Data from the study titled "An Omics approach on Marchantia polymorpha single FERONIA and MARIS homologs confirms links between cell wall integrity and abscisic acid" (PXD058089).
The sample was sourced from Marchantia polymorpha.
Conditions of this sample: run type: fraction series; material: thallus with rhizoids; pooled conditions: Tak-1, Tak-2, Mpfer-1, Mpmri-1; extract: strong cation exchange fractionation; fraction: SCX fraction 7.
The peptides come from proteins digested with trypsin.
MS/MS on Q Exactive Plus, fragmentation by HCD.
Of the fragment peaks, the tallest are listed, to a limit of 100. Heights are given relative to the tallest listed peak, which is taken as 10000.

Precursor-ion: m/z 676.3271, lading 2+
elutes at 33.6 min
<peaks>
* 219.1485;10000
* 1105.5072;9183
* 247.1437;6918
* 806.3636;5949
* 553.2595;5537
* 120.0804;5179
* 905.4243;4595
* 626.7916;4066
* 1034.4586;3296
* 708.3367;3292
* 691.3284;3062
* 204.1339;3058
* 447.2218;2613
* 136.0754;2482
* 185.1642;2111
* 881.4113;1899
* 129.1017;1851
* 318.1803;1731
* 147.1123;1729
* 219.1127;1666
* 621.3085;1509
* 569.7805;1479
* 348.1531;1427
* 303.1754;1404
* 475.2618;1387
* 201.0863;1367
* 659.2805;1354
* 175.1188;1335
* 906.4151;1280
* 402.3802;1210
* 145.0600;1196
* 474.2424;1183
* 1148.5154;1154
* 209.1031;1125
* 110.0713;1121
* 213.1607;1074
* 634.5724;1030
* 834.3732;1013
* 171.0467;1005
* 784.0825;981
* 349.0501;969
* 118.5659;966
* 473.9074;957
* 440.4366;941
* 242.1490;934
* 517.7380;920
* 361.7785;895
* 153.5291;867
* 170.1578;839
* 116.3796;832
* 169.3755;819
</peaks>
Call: VFAEVDTDRDGK 99%
Calculated mass: 1350.6416 Da
Mass error: -1.4 ppm
Share of listed intensity explained: 67%
Bond coverage: 9 of 11
Order not fixed by the main ion series: T7-D8, R9-D10
Peak labels: a2 at 219.1485; y10 at 1105.5072; b2 at 247.1437; y7 at 806.3636; y10(2+) at 553.2595; Imm-F at 120.0804; y8 at 905.4243; y11(2+) at 626.7916; y9 at 1034.4586; y6 at 691.3284; y2 at 204.1339; b4 at 447.2218; y1-H2O at 129.1017; b3 at 318.1803; y1 at 147.1123; internal FA at 219.1127; internal FAE at 348.1531; y4 at 475.2618; internal AE at 201.0863; b10 at 1148.5154; y9(2+) at 517.7380